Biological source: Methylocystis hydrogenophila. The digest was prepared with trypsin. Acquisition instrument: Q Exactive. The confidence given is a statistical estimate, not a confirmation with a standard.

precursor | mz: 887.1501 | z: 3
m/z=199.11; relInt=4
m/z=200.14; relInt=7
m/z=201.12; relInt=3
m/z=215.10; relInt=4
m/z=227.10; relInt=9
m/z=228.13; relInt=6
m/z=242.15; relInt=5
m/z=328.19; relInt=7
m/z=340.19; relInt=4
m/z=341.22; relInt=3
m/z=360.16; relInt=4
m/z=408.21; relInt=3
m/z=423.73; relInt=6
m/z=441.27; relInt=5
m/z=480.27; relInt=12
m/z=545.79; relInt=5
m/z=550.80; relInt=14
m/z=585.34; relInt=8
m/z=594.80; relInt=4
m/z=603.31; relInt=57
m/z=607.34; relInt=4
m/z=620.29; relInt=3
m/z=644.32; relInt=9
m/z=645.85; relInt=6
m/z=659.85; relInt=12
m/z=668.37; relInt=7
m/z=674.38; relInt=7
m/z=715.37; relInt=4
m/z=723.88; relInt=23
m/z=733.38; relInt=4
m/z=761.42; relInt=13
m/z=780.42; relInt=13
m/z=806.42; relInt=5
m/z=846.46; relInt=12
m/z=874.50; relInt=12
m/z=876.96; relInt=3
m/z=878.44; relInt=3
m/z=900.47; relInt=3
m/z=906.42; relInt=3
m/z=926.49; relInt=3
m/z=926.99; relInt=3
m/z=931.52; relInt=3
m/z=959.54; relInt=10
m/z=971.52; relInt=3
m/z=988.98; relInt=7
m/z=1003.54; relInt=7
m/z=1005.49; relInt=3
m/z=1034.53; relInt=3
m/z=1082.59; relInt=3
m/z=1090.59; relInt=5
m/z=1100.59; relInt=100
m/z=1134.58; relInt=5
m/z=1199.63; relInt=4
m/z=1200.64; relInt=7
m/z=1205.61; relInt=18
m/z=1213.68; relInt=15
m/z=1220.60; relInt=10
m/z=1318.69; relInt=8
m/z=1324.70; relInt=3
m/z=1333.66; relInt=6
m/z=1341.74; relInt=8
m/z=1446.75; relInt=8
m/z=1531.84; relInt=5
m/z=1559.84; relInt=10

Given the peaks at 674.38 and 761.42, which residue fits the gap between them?
With a residue mass of 87.03, serine (S) matches the gap of 87.04.

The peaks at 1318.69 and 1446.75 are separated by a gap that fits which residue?
Peak-to-peak difference 128.06; matches glutamine (Q), residue mass 128.06.

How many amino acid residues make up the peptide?
Residues: 23.

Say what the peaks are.
674.38 y6 | 761.42 y7 +S | 874.50 y8 +I | 1003.54 y9 +E | 1100.59 y10 +P | 550.80 y10++ | 1213.68 y11 +L | 607.34 y11++ | 1341.74 y12 +Q | 408.21 b3 +NHR | 620.29 b5 +PD | 733.38 b6 +L | 846.46 b7 +I | 423.73 b7++ | 959.54 b8 +L | 480.27 b8++ | 1090.59 b9 +M | 545.79 b9++ | 1205.61 b10 +D | 603.31 b10++ | 1318.69 b11 +I | 659.85 b11++ | 1446.75 b12 +Q | 723.88 b12++ | 1559.84 b13 +L | 780.42 b13++ | 1082.59 y10-H2O | 594.80 b10-NH3++ | 1134.58 b20-NH3++ | 1531.84 a13 | 199.11 int(PE-CO) | 201.12 int(IS) | 227.10 int(PE) | 242.15 int(IQ) | 340.19 int(LPE) | 360.16 int(LMD)

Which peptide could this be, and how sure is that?
NHRPDLILMDIQLPEISGLEVTR, 0.90

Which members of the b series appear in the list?
b3, b5, b6, b7, b8, b9, b10, b11, b12 and b13.